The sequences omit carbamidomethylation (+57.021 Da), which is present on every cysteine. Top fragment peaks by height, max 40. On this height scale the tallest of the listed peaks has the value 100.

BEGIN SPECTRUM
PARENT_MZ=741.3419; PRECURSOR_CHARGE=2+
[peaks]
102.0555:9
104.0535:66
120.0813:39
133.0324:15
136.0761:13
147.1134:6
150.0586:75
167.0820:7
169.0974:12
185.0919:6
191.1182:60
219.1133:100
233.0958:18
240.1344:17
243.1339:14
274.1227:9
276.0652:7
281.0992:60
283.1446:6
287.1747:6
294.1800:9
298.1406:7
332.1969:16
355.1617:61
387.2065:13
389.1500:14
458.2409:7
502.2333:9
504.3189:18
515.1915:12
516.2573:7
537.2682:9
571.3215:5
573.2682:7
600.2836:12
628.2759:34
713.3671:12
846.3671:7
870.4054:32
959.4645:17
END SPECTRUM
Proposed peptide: AFLPAADCLLEMM
Posterior probability: 0.99
Formula: C65H104N14O19S3
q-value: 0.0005
Protein's organism: Sordaria macrospora
Precursor neutral mass: 1480.669 Da
Specificity: one end was not made by the enzyme
Residues whose order the peaks leave open: A1-F2, P4-A6, D7-L9, L10-E11
Peak labels: immonium E = 102.0555 | immonium M = 104.0535 | immonium F = 120.0813 | y1 = 150.0586 | internal-PA = 169.0974 | a2 = 191.1182 | b2 = 219.1133 | internal-PAA = 240.1344 | internal-LE = 243.1339 | internal-CL = 274.1227 | internal-DC = 276.0652 | y2 = 281.0992 | b3 = 332.1969 | internal-PAAD = 355.1617 | internal-CLL = 387.2065 | internal-DCL = 389.1500 | internal-DCLL = 502.2333 | internal-PAADC = 515.1915 | b6 = 571.3215 | internal-PAADCL = 628.2759 | b9 = 959.4645

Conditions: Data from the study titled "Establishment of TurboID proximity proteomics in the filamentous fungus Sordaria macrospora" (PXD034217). The sample was sourced from Sordaria macrospora. Recorded for this sample: material: mycelium; medium: Sordaria Westergaard's medium with 50 nM biotin and 40 mg/L arginine; time: 4 days growth; treatment: biotin boost 10 µM, 30 min; extract: biotin affinity purification (Strep-Tactin). The proteins were cleaved with trypsin. MS used: Q Exactive HF. These are deconvoluted peaks, so an ion of higher charge, the precursor included, can appear at its 1+ m/z.